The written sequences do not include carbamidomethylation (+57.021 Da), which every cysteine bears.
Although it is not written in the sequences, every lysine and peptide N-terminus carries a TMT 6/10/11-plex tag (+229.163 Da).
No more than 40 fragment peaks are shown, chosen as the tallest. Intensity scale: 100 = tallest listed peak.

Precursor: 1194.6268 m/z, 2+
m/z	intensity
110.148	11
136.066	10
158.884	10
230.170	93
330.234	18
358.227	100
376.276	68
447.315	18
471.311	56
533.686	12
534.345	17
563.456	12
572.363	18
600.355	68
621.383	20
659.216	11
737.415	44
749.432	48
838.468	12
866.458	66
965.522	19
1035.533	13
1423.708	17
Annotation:
358.227	b1
230.170	whole tag
600.355	b3
376.276	y1
866.458	b5
471.311	b2
749.432	y5
737.415	b4
621.383	y4
965.522	b6
572.363	a3
330.234	a1
447.315	y2
1423.708	y12
534.345	y3
1035.533	b7-NH3
Match: QIEHEVSSSGQEVQSSAK
Estimated probability: 99%
Lower-ranked matches: none close
Modified residues: only the fixed ones
Monoisotopic mass: 2387.2334 Da
Precursor mass error: +2.4 ppm
Share of listed intensity explained: 90%
Protein: Keratin, type I cytoskeletal 9 (KRT9, P35527)
Protein positions: 351-368
Precursor neutral mass: 2387.239 Da
Order not fixed by the main ion series: S7-V13

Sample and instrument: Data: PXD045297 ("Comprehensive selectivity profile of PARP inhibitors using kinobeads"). Origin (species): Homo sapiens. Conditions of this sample: material: lysate mix of HEK293, K-562, HepG2 cells and placenta; method: kinobeads pull-down, TMT labelled. The digestion used trypsin.